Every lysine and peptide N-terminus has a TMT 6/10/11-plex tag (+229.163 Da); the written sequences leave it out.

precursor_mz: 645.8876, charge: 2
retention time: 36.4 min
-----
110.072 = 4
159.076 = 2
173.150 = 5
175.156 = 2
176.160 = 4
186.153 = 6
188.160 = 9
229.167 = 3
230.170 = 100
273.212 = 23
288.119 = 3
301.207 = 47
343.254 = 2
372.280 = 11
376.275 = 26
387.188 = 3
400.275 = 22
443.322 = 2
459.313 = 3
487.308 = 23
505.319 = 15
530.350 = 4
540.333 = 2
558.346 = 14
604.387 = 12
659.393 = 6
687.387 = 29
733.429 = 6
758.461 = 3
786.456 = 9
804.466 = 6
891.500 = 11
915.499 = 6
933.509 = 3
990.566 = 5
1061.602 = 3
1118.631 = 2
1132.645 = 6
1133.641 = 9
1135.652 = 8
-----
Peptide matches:
* AVSAEVEK	0.99
PTMs: only the fixed ones; Chemical formula: C51[13C]8H101N11[15N]2O18; Monoisotopic mass: 1289.7597 Da; Share of listed intensity explained: 85%; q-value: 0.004; Protein match: 60S ribosomal protein L12 (KIW84_011434, A0A9D5BEX2); Location: 89-96; Organism: Pisum sativum; Observed mass: 1289.761 Da; Cleavage: one end was not made by the enzyme; Residues whose order the peaks leave open: none
Ions assigned: SA internal (159.076) | intact tag (230.170) | a1 (273.212) | SAE internal (288.119) | b1 (301.207) | a2 (372.280) | y1 (376.275) | VSAE internal (387.188) | b2 (400.275) | a3 (459.313) | b3 (487.308) | y2 (505.319) | a4 (530.350) | b4-H2O (540.333) | b4 (558.346) | y3 (604.387) | a5 (659.393) | b5 (687.387) | y4 (733.429) | a6 (758.461) | b6 (786.456) | y5 (804.466) | y6 (891.500) | b7 (915.499) | y7 (990.566)

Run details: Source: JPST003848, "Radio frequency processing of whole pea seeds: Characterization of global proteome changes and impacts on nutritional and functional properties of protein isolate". Sample: Lathyrus oleraceus subsp. oleraceus. Sample details: material: seed protein isolate. Proteolytic enzyme: trypsin. Acquisition: HCD on Q Exactive.